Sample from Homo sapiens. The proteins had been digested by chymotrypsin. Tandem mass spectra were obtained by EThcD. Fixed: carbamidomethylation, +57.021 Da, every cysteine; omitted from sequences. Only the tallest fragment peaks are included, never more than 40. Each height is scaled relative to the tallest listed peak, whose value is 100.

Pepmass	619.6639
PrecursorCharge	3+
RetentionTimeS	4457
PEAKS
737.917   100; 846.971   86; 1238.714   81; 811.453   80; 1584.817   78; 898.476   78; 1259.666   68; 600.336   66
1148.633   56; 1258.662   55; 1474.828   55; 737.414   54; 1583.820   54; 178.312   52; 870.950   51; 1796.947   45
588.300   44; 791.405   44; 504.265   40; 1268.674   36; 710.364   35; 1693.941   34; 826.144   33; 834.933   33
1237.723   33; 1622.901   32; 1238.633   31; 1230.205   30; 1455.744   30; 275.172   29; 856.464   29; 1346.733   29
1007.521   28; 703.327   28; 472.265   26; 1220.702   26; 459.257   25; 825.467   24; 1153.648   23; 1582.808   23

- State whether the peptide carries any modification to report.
  No, nothing to report.

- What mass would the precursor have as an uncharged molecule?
  In daltons, 1855.970, from (m/z − 1.00728) × 3.

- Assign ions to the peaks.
  1007.521 = y9, 504.265 = y9(2+), 710.364 = z6, 1258.662 = z12, 1583.820 = z15 +VPE, 856.464 = z16(2+) +K, 275.172 = c2 +EK, 600.336 = c5 +VPE, 1148.633 = c11, 1346.733 = c13 +TP, 1474.828 = c14 +K, 737.917 = c14(2+), 811.453 = c15(2+) +F, 846.971 = c16(2+) +A, 1582.808 = y15-17, 1259.666 = z12+1, 1584.817 = z15 iso1

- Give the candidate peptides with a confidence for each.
  1. EKVPEGPIPPSTPKFAY: 99%

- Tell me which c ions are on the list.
  c2, c5, c11, c13, c14, c15 and c16.